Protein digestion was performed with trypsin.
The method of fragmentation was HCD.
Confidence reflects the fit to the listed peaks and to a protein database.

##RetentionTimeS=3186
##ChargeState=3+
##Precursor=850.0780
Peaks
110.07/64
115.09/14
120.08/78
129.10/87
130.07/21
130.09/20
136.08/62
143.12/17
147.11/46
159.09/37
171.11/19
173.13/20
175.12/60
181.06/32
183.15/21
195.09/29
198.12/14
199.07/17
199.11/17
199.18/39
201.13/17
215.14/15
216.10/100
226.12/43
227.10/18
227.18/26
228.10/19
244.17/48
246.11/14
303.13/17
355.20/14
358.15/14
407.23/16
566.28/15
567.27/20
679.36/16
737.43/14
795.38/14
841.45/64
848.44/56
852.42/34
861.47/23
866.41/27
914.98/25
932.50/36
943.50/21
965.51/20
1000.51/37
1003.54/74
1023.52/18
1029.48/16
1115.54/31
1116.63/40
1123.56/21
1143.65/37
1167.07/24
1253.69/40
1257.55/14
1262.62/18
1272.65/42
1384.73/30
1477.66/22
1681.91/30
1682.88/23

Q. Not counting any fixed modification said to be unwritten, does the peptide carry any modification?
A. None to report.

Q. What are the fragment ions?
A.
Imm-H: 110.07
Imm-F: 120.08
y1: 175.12
b2-NH3: 199.07
b2: 216.10
b3: 303.13
internal PTVMH: 566.28
internal PTVMHI: 679.36
y15 2+: 841.45
y7: 861.47
y16 2+: 914.98
y8: 932.50
y17 2+: 965.51
y9: 1003.54
y10: 1116.63
y20 2+: 1123.56
y21 2+: 1167.07
y11: 1253.69
y12: 1384.73
y15: 1681.91

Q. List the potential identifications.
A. {"SQSSNDTFPTVMHIAAAMELNKR": "strong", "SQSSNDTFPTVMHIAAAMEINKR": "very weak"}
Mass alone cannot separate the I and L versions.

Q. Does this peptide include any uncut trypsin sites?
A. 1, located after K22.